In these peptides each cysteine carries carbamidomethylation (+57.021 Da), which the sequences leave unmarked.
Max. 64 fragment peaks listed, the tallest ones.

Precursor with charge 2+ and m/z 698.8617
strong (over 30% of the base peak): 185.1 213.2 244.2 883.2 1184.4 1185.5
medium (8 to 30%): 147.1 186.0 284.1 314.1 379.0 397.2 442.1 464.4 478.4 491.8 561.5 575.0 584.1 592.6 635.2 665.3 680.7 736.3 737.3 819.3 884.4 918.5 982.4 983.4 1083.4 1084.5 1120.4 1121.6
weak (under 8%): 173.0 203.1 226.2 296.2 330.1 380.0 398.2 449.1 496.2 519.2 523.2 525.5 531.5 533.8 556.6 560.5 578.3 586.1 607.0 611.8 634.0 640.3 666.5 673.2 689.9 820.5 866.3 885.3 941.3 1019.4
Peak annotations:
y1	147.1
a2	185.1
b2	213.2
y2	244.2
b3-H2O	296.2
b3	314.1
b4-H2O	397.2
y8++	442.1
y4	464.4
y9++	491.8
b5-H2O	496.2
y5	578.3
y12-H2O++	640.3
y6	665.3
y6 iso1	666.5
parent-H2O++	689.9
y7	736.3
y7 iso1	737.3
b8	819.3
b8 iso1	820.5
y8-NH3	866.3
y8	883.2
y8 iso1	884.4
y9	982.4
y9 iso1	983.4
y10	1083.4
y10 iso1	1084.5
y11	1184.4
y11 iso1	1185.5
First choice: VITTVM[Oxidation]ASNGYPK (99%)
Modified residues: oxidation on M6 | Chemical formula: C61H101N15O20S | Theoretical neutral mass: 1395.7068 Da | Precursor error: +1.5 ppm | Protein: Phosphoribosylamine--glycine ligase (purD, D6GSD6) | Location: 330-342 | Taxon: Filifactor alocis | Observed mass: 1395.709 Da | Residues the ladder does not order: V1-I2, G10-Y11

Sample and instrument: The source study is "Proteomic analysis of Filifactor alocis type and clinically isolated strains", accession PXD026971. The origin of the sample is Filifactor alocis. Conditions of this sample: material: cells; medium: fastidious anaerobe agar; time: 3 days; extract: tryptic digest (PreOmics iST). Digest: trypsin. Fragmentation was carried out by HCD, with Orbitrap Fusion as the instrument. Expect fragment mass errors of up to 0.5 m/z.